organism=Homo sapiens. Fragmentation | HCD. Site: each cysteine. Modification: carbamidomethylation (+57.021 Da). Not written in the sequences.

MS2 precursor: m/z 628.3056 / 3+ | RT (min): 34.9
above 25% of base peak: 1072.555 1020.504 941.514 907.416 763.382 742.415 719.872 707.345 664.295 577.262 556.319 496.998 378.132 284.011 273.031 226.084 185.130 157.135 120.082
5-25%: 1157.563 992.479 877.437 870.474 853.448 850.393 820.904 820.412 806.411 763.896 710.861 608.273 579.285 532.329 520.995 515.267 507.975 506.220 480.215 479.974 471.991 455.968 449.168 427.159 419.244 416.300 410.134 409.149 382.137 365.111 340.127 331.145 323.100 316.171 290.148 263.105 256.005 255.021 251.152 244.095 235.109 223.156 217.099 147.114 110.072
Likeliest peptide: ENNSPALHIGSVSATDRD 99%
PTMs: none
Chemical formula: C76H123N25O31
Mass error: +7.0 ppm
Intensity explained: 42%
Cleavages seen: 12 of 17
Precursor neutral mass: 1881.895 Da
Fragment ions: 110.072: H immonium, 226.084: b(2)-H2O, 244.095: b(2), 290.148: y(2), 340.127: b(3)-H2O, 419.244: PALH internal, 427.159: b(4)-H2O, 506.220: y(4), 532.329: PALHI internal, 577.262: y(5), 579.285: y(11)^2, 664.295: y(6), 710.861: y(14)-H2O^2, 719.872: y(14)^2, 763.382: y(15)^2, 820.412: y(16)^2, 850.393: y(8), 877.437: y(17)^2, 907.416: y(9), 1020.504: y(10), 1157.563: y(11)